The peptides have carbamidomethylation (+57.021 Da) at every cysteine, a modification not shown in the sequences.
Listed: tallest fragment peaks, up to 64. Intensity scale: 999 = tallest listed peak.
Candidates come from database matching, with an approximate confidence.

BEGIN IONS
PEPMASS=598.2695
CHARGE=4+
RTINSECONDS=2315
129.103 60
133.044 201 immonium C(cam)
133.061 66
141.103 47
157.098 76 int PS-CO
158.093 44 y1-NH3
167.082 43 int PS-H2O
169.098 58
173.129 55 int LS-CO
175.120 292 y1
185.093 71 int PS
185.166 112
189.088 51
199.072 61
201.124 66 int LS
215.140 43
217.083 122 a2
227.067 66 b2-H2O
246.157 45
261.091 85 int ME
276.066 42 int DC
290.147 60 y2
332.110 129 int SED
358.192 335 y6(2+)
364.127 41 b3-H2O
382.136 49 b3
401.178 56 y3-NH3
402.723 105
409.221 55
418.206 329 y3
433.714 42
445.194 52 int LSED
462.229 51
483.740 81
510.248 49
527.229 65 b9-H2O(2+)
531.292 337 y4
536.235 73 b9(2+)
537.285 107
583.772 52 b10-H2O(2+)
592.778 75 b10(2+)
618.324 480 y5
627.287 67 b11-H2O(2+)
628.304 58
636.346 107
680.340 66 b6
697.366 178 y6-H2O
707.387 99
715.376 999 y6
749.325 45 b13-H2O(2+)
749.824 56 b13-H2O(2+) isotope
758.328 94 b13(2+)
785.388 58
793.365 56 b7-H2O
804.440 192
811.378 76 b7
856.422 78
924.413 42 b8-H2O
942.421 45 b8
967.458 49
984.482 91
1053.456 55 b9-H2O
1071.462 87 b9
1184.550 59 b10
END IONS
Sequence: EDHKGLMMELSEDCPSIQDR (near certain)
Mods: only the fixed ones; Elemental formula: C96H156N28O37S3; Mass error: +5.9 ppm; Backbone bonds with an ion: 13 of 19; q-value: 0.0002; Protein: Gamma-crystallin C (CRYGC, P07315); Protein's organism: Homo sapiens; Stretches of unproven order: E1-H3, K4-L6, S11-D13

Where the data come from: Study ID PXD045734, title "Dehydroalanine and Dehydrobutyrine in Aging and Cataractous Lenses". Organism(s): Homo sapiens. Experimental condition: material: lens fiber cells; extract: urea-insoluble fraction; lens region: outer nucleus. Peptides were generated by digestion with trypsin. These are HCD spectra acquired on Q Exactive.